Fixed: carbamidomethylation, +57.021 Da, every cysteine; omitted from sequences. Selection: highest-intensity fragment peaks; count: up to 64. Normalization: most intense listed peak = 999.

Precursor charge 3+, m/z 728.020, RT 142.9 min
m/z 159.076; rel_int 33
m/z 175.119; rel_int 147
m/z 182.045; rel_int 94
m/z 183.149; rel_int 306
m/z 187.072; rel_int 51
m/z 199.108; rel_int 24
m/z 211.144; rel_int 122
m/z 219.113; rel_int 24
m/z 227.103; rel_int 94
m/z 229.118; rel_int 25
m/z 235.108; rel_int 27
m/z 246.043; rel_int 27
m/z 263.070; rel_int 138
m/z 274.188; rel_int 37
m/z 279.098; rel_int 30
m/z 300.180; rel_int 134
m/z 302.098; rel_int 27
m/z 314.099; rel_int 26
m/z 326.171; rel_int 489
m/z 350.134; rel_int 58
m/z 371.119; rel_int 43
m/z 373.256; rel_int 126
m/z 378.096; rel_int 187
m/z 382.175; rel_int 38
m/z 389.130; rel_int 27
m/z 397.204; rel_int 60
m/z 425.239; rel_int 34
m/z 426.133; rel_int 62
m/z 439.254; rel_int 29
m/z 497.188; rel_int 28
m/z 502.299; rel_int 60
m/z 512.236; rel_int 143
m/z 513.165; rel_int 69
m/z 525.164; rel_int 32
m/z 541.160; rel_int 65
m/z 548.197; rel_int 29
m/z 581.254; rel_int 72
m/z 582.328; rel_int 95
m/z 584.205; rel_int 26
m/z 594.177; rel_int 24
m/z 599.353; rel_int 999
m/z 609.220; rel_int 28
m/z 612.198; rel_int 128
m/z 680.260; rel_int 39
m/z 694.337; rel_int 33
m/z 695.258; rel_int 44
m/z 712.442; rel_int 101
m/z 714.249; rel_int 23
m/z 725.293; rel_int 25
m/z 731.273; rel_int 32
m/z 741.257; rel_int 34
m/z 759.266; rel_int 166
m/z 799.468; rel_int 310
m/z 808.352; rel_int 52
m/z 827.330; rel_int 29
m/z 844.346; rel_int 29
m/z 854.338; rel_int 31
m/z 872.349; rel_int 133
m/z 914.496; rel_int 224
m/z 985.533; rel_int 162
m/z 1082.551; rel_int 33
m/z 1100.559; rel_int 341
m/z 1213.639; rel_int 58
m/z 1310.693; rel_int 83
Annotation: 159.076 (internal DA-CO), 175.119 (y1), 183.149 (internal LP-CO), 187.072 (internal DA), 199.108 (internal PE-CO), 211.144 (internal LP), 219.113 (internal AF), 227.103 (internal PE), 229.118 (internal ID), 235.108 (internal YA), 263.070 (b2), 274.188 (y2), 279.098 (internal DY), 300.180 (y5 2+), 302.098 (internal DAD), 314.099 (b3-CH4SO), 326.171 (internal PID), 350.134 (internal DYA), 373.256 (y3), 378.096 (b3), 382.175 (internal YAF), 389.130 (internal DADS), 425.239 (internal PEVV), 426.133 (internal M(ox)DY), 439.254 (internal LPID), 502.299 (y4), 512.236 (internal PIDAD), 513.165 (a4), 541.160 (b4), 548.197 (b5-CH4SO), 582.328 (y5-NH3), 584.205 (a5), 599.353 (y5), 612.198 (b5), 712.442 (y6), 731.273 (a6), 741.257 (b6-H2O), 759.266 (b6), 799.468 (y7), 808.352 (b7-CH4SO), 854.338 (b7-H2O), 872.349 (b7), 914.496 (y8), 985.533 (y9), 1082.551 (y10-H2O), 1100.559 (y10), 1213.639 (y11), 1310.693 (y12)
Peptide candidates:
- DM(ox)DYAFLPIDADSIPEVVR	secure, 99%
PTMs: oxidation on M2; Theoretical neutral mass: 2181.0300 Da; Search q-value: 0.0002; From protein: Vitellogenin-6 (vit-6, P18948); Position in protein: 807-825; Protein's organism: Caenorhabditis elegans; Order not fixed by the main ion series: D1-M2

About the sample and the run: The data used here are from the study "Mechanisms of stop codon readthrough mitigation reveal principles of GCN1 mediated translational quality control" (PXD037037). Organisms in this study: Caenorhabditis elegans and Homo sapiens. For digestion, trypsin was used. For these measurements the instrument was Q Exactive HF and fragmentation was done by HCD.